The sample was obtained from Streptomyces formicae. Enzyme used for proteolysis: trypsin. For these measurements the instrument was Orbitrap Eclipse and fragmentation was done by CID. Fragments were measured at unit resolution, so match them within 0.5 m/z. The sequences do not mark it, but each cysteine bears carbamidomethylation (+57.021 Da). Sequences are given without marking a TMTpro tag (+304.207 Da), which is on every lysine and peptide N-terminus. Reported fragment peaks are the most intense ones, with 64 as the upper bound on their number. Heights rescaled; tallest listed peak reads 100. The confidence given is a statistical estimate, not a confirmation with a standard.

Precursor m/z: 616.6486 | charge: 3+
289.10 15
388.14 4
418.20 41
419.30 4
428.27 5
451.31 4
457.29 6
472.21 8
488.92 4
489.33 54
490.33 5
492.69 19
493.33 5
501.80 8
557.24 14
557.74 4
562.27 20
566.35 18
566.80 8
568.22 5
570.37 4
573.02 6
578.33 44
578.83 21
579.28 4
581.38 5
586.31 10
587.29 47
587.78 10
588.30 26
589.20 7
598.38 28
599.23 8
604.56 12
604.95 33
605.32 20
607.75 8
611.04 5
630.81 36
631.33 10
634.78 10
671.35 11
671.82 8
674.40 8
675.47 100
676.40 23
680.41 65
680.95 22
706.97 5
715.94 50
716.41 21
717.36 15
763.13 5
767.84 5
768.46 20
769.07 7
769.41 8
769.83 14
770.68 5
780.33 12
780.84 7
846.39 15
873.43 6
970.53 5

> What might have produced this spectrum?
GAELPTEEEVAENR (secure)

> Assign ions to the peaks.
{"289.10": "y2", "418.20": "y3", "419.30": "y3 13C", "472.21": "y4-NH3", "489.33": "y4", "490.33": "y4 13C", "501.80": "b7²⁺", "557.24": "b8-H2O²⁺", "562.27": "b3", "566.35": "b8²⁺", "570.37": "y5-H2O", "587.29": "y10²⁺", "588.30": "y5", "589.20": "y5 13C", "630.81": "b9²⁺", "634.78": "y11-H2O²⁺", "671.35": "b10-H2O²⁺", "675.47": "b4", "676.40": "b4 13C", "680.41": "b10²⁺", "715.94": "b11²⁺", "717.36": "y6", "780.33": "b12²⁺", "846.39": "y7", "873.43": "b6"}

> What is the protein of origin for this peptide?
Ribosomal RNA small subunit methyltransferase H (rsmH, A0ABY3WPK8), residues 296 to 309.

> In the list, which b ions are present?
b3, b4, b6, b7, b8, b9, b10, b11 and b12.

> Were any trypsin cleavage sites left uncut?
No.

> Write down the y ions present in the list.
y2, y3, y4, y5, y6, y7 and y10.